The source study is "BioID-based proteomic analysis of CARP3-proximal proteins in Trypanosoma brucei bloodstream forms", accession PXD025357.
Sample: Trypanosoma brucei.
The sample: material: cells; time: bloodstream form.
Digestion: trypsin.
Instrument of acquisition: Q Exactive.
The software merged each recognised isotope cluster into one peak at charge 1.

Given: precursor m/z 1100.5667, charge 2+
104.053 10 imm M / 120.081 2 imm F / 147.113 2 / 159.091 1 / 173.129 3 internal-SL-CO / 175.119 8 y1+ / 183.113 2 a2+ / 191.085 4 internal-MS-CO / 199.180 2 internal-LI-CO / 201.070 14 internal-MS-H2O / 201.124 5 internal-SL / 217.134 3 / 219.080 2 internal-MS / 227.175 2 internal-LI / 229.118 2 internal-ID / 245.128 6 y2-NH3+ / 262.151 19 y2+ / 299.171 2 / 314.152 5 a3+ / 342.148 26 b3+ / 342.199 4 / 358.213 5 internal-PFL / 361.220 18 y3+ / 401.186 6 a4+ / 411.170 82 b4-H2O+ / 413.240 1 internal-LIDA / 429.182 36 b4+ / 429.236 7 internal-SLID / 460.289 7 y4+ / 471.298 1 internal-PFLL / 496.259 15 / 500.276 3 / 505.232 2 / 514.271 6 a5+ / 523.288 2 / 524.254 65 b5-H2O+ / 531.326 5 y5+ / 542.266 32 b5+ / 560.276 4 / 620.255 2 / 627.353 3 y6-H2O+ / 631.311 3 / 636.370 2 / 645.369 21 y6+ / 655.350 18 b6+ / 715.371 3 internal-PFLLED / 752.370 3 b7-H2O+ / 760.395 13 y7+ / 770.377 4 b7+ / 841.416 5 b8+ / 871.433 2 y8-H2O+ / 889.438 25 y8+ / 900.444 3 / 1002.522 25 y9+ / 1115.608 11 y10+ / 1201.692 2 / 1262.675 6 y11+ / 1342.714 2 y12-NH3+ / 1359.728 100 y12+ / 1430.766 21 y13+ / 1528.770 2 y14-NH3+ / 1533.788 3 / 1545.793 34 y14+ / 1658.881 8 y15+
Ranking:
* [-17.0265]-QVMSLIDAPFLLEDNAVVSR (near certain, 99%)
Molecular formula: C98H158N24O31S | Calculated mass: 2199.1246 Da | Precursor mass error: -2.6 ppm | Backbone bonds with an ion: 17 of 19 | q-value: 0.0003 | Source protein: Alanine aminotransferase, putative (TB927.1.3950, Q4GYI2) | Location: 147-166 | Organism: Trypanosoma brucei | Residues the ladder does not order: Q1-M3